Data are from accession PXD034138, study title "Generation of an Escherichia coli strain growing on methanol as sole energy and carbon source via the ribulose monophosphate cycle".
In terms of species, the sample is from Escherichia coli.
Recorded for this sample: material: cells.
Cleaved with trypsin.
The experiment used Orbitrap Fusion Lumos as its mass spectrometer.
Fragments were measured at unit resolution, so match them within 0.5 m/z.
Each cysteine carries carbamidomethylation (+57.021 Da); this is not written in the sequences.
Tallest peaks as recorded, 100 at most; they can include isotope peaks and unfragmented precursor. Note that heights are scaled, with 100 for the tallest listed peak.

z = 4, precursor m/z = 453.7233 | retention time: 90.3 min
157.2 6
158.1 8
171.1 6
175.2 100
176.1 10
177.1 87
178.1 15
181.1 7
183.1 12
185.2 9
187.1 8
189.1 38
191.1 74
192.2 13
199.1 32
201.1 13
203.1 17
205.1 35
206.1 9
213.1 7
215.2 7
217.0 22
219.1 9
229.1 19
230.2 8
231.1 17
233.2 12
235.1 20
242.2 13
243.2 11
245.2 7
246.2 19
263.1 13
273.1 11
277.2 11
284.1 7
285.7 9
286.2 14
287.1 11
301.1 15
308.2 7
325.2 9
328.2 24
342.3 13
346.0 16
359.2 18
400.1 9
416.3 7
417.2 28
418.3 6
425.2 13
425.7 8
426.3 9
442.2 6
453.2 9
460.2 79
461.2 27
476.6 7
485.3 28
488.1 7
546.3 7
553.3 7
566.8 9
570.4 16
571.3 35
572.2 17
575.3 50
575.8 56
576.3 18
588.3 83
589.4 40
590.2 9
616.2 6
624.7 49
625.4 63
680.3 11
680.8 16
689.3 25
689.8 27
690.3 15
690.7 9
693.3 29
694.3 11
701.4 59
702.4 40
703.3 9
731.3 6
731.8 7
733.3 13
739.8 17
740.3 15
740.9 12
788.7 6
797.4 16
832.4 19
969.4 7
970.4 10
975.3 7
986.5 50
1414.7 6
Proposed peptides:
  AFDTEVYHRFEIER (0.99)
Modified residues: none
Elemental formula: C82H118N22O25
Calculated mass: 1810.8638 Da
Share of listed intensity explained: 32%
Cleavages seen: 10 of 13
Protein: 3-isopropylmalate dehydrogenase (leuB, Q8X9Z9)
Location: 161-174
Protein's organism: Escherichia coli
Peak identities:
175.2 y1
546.3 y4
693.3 y5
425.2 y6^2+
986.5 y7
575.8 y8^2+
624.7 y9^2+
460.2 y10^3+
739.8 y11^2+
797.4 y12^2+
219.1 b2
157.2 y1-18
158.1 y1-17
286.2 y2-18
400.1 y3-17
832.4 y6-17
201.1 b2-18
191.1 a2
417.2 y3 or b4-18
689.3 y10^2+ or b11-18^2+
694.3 y5 isotope